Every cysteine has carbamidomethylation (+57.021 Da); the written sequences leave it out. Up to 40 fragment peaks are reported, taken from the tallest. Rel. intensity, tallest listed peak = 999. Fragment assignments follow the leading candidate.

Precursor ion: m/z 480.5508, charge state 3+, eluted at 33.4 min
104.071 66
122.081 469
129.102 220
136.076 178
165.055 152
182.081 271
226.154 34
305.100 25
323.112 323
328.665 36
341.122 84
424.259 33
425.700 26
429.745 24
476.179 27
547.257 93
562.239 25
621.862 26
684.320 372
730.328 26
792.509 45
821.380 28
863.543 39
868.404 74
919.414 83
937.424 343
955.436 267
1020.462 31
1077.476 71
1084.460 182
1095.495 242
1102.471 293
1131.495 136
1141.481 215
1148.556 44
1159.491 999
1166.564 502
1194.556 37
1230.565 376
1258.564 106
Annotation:
1159.491	b10
1230.565	a11
684.320	b5
937.424	b8-H2O
1102.471	b9
182.081	y1
955.436	b8
1095.495	b10-CH4SO
1141.481	b10-H2O
1084.460	b9-H2O
136.076	Imm-Y
1131.495	a10
1258.564	b11
547.257	b4
868.404	b7
1194.556	b11-CH4SO
476.179	int. PSSM(ox)G
425.700	b7-H2O²⁺
Peptide candidates:
- FRQDHPSSM(ox)GVY [99%]
Calculated mass: 1438.6299 Da | Intensity explained: 64% | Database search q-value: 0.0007 | Organism: Homo sapiens | Order not shown by the fragments: F1-D4, P6-S7

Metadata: Sampled organism(s): Homo sapiens. Prep note: protease digestion skipped. The instrument in this experiment was Orbitrap Fusion Lumos.